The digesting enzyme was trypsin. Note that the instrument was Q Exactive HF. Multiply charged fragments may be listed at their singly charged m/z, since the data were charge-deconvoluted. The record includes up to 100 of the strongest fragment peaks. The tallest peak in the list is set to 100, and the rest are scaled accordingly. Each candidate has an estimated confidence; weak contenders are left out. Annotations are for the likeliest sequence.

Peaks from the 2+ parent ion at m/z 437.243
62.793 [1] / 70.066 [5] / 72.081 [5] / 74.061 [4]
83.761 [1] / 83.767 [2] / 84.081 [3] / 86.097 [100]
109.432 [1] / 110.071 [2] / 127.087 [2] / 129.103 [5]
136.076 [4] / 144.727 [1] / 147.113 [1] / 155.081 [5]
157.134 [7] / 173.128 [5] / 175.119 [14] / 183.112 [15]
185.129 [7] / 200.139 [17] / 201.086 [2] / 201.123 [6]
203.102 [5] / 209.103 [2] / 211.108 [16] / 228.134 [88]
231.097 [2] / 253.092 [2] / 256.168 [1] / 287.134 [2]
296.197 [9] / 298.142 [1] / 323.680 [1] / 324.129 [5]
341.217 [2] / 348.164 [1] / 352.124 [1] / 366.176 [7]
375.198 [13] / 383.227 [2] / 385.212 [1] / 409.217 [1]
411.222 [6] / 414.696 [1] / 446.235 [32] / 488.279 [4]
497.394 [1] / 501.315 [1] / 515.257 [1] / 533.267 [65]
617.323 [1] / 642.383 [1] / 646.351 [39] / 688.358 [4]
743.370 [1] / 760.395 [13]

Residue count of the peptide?
The peptide is 8 residues long.

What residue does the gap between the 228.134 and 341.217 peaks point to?
Gap: 113.083 | Match: leucine or isoleucine (L/I) | Residue mass: 113.084

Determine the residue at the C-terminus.
R (arginine).

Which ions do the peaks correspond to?
- immonium L/I, 86.097
- internal IS-CO, 173.128
- y1, 175.119
- internal IS-H2O, 183.112
- a2, 200.139
- internal AE, 201.086
- internal IS, 201.123
- b2-NH3, 211.108
- b2, 228.134
- y2-NH3, 287.134
- y6++, 323.680
- b3, 341.217
- y3, 375.198
- b4-NH3, 411.222
- y4, 446.235
- y5-H2O, 515.257
- y5, 533.267
- y6, 646.351
- y7-NH3, 743.370
- y7, 760.395

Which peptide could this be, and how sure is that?
* LNISAAER [99%]

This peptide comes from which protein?
Probable phosphoinositide phosphatase SAC9 (SAC9, Q7XZU0), residues 997 to 1004; the same sequence is also encoded elsewhere (other genes: 3).